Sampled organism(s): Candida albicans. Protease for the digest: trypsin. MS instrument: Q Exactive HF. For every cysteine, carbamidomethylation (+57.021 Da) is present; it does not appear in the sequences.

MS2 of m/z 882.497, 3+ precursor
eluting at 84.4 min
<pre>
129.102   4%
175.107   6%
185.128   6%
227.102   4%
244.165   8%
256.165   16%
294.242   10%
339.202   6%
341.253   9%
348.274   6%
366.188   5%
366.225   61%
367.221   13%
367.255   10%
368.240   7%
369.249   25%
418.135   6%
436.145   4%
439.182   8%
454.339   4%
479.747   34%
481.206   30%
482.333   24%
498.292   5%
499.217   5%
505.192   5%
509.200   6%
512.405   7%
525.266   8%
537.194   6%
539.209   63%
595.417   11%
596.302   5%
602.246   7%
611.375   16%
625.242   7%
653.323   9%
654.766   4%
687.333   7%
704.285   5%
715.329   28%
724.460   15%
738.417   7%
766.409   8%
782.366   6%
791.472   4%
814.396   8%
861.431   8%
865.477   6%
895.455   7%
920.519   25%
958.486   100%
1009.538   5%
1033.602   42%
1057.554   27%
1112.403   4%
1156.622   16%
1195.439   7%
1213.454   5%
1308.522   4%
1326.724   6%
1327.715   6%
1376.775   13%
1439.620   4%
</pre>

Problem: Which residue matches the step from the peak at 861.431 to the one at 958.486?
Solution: The peaks are 97.055 apart, matching proline (P) with residue mass 97.053.

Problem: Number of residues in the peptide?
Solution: 25 residues.

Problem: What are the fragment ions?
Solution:
958.49,y8
479.75,y8++
715.33,internal-PPEDYL
1057.55,y9
369.25,b4
482.33,b5
1156.62,y10
256.17,b3
724.46,b7
1376.78,b14
595.42,b6
341.25,a4
861.43,y7
525.27,internal-PIQGE
244.17,y2
439.18,internal-PPED
602.25,internal-PPEDY
185.13,b2
339.20,internal-PIQ
1326.72,y12
596.30,internal-PIQGEA
505.19,internal-PEDY
454.34,a5
129.10,y1-H2O

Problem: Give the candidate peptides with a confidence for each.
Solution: IAAILLEPIQGEAGIVVPPEDYLPK (secure, 99%)